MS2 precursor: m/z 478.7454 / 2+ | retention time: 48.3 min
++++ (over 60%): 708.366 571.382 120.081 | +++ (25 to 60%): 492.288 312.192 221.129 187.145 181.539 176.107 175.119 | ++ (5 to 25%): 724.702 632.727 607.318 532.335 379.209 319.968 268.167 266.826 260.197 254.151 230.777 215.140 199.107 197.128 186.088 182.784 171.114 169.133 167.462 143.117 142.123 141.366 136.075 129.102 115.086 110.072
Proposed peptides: {"TFTDIGFR": 0.99}
Molecular formula: C44H65N11O13
Calculated monoisotopic mass: 955.4763 Da
Taxon: Mus musculus
Observed mass: 955.476 Da
Annotated peaks: immonium F 120.081; y6 708.366; a2 221.129; y1 175.119; y4 492.288; y3 379.209; y5 607.318

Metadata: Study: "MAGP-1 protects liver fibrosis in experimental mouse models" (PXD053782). The origin of the sample is Mus musculus. The sample: material: liver extracellular matrix scaffold; genotype: wild type (Mfap2+/+ littermate); treatment: carbon tetrachloride (CCl4) injection; time: 8 weeks of CCl4; extract: decellularized insoluble matrix, in-solution digest. Proteolytic enzyme: trypsin. MS2 spectra: HCD, acquired on LTQ Orbitrap Elite.